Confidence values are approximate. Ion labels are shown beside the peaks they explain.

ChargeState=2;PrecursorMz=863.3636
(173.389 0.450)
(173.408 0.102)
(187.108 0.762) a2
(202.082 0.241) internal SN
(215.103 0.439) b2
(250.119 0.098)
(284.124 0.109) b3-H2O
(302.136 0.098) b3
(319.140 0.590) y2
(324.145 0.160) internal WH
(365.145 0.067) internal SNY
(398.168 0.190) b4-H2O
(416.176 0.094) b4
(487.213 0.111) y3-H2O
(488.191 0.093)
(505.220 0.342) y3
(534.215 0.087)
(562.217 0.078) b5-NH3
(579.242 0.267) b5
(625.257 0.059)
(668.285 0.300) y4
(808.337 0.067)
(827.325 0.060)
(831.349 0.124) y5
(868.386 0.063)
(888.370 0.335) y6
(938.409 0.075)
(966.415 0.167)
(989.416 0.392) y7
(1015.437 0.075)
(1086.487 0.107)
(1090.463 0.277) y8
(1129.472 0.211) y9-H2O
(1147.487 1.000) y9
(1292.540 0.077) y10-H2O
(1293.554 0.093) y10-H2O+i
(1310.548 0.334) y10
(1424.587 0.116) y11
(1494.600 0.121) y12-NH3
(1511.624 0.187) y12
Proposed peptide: DVSNYGTTGYYWHY, 0.99
Modifications: none
Molecular formula: C81H100N18O25
Calculated monoisotopic mass: 1724.7107 Da
Precursor mass error: +1.1 ppm
Bond coverage: 11 of 13
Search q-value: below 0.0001
From protein: Heme-binding protein A (hbpA, A0A0D8FTQ9)
Location: 423-436
Order taken from the database: D1-V2, H13-Y14

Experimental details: Source species: Ferrimicrobium acidiphilum DSM 19497. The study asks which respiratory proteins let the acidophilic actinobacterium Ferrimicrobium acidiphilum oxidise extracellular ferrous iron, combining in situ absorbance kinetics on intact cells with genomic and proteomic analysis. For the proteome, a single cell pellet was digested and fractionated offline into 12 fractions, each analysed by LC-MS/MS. The proteins underwent trypsin digestion. Recorded with HCD fragmentation (instrument: Orbitrap Fusion).